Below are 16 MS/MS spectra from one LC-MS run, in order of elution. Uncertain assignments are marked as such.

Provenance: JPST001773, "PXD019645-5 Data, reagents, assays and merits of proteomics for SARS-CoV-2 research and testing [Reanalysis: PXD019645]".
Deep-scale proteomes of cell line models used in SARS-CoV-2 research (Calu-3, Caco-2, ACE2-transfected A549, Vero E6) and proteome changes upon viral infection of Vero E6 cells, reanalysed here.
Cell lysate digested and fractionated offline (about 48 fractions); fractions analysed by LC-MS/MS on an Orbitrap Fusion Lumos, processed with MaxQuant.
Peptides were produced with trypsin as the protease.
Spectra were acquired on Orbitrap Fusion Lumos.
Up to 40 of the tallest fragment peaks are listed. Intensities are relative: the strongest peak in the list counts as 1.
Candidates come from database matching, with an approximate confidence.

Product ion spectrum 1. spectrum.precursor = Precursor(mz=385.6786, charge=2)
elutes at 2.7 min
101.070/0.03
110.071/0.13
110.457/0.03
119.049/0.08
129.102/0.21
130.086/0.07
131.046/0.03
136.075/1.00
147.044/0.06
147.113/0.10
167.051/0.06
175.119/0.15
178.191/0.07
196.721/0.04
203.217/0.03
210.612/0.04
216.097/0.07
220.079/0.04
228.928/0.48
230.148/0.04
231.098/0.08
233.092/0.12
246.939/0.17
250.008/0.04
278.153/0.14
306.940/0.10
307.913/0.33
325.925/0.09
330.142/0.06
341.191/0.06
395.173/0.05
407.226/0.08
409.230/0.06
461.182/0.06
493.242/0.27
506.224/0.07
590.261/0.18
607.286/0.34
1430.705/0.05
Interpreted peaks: none
Peptide matches: no peptide assigned
Precursor neutral mass: 769.343 Da

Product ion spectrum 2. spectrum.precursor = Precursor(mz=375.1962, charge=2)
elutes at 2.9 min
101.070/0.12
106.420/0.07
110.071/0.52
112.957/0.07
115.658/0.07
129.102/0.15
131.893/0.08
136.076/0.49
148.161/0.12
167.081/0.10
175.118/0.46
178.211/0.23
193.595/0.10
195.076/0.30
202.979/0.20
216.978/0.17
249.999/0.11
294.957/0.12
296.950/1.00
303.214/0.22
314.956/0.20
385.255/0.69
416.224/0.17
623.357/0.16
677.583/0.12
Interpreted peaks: none
Peptide matches: unassigned
Precursor neutral mass: 748.378 Da

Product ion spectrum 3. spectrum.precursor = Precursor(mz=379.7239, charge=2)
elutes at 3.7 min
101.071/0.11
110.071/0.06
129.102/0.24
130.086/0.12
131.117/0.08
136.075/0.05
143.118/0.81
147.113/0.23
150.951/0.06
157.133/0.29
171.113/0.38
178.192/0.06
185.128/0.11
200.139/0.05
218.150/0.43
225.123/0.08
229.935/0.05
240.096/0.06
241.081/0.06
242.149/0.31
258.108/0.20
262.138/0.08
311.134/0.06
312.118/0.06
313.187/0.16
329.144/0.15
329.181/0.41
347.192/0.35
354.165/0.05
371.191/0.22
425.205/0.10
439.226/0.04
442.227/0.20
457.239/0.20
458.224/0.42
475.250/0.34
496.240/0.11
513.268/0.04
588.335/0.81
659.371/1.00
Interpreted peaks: 101.071: imm Q | 129.102: y_1-H2O | 130.086: y_1-NH3 | 143.118: a_2 | 147.113: y_1 | 157.133: int AL-CO | 171.113: b_2 | 185.128: int AL | 200.139: y_2-H2O | 218.150: y_2 | 240.096: int QE-H2O | 242.149: int LQ | 258.108: int QE | 311.134: int QEA-H2O | 313.187: int ALQ | 329.144: int QEA | 329.181: y_3-H2O | 347.192: y_3 | 371.191: int LQE | 442.227: int ALQE | 457.239: y_4-H2O | 458.224: y_4-NH3 | 475.250: y_4 | 588.335: y_5 | 659.371: y_6
Peptide matches:
#1 VALQEAK, 95%
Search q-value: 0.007
Precursor neutral mass: 757.433 Da

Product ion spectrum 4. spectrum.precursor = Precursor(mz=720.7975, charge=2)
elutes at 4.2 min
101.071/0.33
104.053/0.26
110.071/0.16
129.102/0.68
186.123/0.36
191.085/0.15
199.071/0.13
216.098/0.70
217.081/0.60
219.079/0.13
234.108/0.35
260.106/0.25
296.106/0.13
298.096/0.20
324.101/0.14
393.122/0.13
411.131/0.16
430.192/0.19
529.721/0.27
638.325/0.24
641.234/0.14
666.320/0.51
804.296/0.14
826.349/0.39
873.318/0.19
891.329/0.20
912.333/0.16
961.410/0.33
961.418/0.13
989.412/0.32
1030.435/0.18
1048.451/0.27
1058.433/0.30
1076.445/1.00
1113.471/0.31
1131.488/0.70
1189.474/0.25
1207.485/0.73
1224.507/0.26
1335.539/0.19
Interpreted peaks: none
Peptide matches: no reliable match
Precursor neutral mass: 1439.580 Da

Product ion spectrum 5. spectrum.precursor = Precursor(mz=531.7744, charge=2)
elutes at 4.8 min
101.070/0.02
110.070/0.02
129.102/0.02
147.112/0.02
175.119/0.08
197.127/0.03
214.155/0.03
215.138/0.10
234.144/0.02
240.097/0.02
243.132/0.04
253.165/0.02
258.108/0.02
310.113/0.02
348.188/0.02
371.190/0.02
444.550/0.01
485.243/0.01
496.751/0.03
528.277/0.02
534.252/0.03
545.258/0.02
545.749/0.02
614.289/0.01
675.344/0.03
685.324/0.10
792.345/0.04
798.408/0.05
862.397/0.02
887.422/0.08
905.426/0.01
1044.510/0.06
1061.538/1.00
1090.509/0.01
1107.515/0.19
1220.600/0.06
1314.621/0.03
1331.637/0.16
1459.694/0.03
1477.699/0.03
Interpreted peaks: none
Peptide matches: unassigned
Precursor neutral mass: 1061.534 Da

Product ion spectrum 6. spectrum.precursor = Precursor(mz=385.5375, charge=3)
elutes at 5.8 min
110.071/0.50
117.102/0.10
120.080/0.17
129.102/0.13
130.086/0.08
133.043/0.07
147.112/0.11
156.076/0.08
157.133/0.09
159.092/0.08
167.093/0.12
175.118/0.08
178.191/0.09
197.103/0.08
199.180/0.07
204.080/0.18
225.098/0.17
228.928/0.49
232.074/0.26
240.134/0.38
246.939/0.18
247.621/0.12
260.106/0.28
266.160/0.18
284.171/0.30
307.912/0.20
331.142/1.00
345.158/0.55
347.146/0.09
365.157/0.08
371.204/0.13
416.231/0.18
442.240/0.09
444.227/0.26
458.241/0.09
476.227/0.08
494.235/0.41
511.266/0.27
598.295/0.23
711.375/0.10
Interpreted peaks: none
Peptide matches: no reliable match
Precursor neutral mass: 1153.591 Da

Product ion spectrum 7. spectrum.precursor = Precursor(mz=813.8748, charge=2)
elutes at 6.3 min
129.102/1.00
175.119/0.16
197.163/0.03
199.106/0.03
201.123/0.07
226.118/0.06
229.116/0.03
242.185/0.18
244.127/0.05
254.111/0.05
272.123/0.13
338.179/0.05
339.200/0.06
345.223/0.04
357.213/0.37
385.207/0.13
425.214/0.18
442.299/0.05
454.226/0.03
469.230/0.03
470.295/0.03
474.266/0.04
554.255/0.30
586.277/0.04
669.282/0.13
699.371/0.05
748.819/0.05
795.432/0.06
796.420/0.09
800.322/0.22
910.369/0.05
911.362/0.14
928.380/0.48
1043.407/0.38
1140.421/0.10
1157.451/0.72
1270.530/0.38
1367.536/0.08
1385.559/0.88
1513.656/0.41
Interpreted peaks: 175.119: y_1 | 201.123: int DI-CO | 229.116: int DI | 242.185: b_2 | 244.127: int KD | 339.200: b_3-H2O | 357.213: b_3 | 442.299: a_4 | 470.295: b_4 | 699.371: b_6 | 748.819: y_12-NH3++ | 800.322: y_6 | 910.369: y_7-H2O | 911.362: y_7-NH3 | 928.380: y_7 | 1043.407: y_8 | 1140.421: y_9-NH3 | 1157.451: y_9 | 1270.530: y_10 | 1385.559: y_11 | 1513.656: y_12
Peptide matches:
#1 IKDINDQM(+15.99)DESFR, 99%
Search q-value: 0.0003
Precursor neutral mass: 1625.735 Da

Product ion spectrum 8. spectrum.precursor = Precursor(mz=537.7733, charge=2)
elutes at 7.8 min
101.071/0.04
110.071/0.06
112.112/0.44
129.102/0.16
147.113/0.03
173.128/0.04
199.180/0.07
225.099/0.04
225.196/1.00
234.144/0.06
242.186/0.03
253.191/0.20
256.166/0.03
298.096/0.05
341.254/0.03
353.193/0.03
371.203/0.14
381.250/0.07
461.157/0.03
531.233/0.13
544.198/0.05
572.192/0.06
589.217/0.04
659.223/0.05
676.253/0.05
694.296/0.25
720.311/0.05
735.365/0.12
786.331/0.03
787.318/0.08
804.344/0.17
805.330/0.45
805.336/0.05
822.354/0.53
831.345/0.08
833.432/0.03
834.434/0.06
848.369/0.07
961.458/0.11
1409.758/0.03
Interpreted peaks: none
Peptide matches: unidentified
Precursor neutral mass: 1073.532 Da

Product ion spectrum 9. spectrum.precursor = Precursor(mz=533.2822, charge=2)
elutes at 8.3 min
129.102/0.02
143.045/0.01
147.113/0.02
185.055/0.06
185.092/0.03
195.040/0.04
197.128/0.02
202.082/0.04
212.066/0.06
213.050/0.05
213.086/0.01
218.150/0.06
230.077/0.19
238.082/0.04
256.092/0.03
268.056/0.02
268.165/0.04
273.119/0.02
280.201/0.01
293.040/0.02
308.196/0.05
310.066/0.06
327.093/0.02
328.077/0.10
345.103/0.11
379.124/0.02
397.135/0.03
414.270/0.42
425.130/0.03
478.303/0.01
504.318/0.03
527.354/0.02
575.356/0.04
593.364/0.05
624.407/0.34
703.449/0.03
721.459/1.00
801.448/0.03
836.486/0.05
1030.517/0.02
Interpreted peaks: none
Peptide matches: not identified
Precursor neutral mass: 1064.550 Da

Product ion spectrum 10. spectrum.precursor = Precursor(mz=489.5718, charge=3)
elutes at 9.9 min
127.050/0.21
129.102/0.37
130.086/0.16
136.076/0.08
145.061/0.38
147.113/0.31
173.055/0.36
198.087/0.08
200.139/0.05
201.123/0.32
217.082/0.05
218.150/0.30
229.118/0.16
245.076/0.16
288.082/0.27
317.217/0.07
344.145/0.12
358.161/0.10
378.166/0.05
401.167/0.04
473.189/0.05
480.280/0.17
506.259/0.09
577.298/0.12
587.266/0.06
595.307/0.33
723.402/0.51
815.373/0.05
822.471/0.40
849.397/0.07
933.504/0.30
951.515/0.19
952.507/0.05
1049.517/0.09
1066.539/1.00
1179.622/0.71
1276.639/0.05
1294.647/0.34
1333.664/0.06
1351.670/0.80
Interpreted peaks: none
Peptide matches: not identified
Precursor neutral mass: 1465.694 Da

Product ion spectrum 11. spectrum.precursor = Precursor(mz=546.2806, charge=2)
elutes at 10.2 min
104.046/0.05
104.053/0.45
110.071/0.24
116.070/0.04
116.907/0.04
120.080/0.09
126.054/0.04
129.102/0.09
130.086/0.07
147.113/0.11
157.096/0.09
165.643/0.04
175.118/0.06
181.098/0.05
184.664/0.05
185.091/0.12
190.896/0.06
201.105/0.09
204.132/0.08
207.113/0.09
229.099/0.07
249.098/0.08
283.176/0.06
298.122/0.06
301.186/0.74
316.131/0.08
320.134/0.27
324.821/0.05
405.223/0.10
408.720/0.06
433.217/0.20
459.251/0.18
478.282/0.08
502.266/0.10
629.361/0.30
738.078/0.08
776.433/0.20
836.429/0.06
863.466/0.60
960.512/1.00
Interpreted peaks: none
Peptide matches: unidentified
Precursor neutral mass: 1090.547 Da

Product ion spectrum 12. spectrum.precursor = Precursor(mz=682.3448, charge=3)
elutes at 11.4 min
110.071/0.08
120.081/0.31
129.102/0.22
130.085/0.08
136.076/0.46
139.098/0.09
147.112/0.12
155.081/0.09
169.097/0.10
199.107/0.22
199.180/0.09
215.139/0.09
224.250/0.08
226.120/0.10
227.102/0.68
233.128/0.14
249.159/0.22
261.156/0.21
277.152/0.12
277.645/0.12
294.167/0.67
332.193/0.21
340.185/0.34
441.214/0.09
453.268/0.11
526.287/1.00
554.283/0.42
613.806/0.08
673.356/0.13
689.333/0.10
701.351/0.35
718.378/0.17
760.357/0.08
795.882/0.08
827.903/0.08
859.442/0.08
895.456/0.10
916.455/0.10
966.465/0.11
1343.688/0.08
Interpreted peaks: none
Peptide matches: none found
Precursor neutral mass: 2044.013 Da

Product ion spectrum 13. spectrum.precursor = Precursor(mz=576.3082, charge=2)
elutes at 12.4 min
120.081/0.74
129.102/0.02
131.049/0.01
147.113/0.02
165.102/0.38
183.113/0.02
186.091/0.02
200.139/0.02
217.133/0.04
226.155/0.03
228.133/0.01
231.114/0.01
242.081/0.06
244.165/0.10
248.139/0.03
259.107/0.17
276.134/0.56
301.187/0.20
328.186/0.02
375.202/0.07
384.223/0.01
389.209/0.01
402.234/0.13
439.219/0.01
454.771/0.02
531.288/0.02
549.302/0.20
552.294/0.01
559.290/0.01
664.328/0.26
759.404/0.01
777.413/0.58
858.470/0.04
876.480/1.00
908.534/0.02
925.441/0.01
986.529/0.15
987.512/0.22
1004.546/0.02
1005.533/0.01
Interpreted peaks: none
Peptide matches: unidentified
Precursor neutral mass: 1150.602 Da

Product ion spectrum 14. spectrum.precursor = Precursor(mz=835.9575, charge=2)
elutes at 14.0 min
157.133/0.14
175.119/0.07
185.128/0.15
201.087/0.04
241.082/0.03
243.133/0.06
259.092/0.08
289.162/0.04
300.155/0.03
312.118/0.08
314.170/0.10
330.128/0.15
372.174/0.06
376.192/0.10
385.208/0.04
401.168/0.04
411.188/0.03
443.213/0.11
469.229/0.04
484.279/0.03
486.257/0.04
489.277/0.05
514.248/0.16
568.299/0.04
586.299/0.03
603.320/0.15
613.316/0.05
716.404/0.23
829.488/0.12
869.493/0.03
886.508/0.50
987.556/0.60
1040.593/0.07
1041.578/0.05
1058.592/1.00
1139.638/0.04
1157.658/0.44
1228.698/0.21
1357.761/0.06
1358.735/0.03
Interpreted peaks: none
Peptide matches: none found
Precursor neutral mass: 1669.900 Da

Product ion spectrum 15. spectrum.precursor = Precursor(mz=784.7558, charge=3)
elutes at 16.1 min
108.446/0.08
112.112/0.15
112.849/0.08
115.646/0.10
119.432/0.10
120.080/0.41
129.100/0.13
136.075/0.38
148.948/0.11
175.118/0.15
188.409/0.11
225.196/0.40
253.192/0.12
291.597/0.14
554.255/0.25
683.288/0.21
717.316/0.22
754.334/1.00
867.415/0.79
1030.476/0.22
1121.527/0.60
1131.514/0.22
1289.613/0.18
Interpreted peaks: none
Peptide matches: not identified
Precursor neutral mass: 2351.246 Da

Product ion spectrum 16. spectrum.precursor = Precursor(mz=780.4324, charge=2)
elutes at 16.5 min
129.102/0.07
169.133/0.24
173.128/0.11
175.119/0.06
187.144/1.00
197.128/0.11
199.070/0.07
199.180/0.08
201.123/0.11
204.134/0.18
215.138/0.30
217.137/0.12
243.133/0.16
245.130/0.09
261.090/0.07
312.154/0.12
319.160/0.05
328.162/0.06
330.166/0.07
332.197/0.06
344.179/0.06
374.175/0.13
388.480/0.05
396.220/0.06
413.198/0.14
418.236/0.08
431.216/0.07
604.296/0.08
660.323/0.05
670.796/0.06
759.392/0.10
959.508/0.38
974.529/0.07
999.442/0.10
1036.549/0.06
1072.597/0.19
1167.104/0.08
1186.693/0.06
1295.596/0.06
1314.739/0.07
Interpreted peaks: none
Peptide matches: no reliable match
Precursor neutral mass: 1558.850 Da